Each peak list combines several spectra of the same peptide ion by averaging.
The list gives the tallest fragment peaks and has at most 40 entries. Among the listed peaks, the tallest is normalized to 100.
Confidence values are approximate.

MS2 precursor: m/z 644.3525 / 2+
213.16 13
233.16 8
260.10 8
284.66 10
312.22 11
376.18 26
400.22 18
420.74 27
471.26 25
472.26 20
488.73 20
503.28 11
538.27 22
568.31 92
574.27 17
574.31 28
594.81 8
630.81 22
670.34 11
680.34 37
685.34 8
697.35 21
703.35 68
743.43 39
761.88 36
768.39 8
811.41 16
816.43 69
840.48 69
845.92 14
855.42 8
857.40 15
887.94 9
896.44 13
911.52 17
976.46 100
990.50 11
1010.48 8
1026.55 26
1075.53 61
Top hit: VLVC[Carbamidomethyl]LEAENIK (firm, 99%)
Share of listed intensity explained: 45%
Backbone bonds with an ion: 7 of 10
Peak annotations:
213.16	b2+
260.10	int VC[Carbamidomethyl]
312.22	b3+
472.26	b4+
488.73	y8++
503.28	y4+
538.27	y9++
574.31	y5+
594.81	y10++
685.34	y6-H2O+
703.35	y6+
816.43	y7+
896.44	b8-H2O+
976.46	y8+
1010.48	b9-H2O+
1075.53	y9+

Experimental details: The sample was obtained from Zea mays. Frag. method: CID.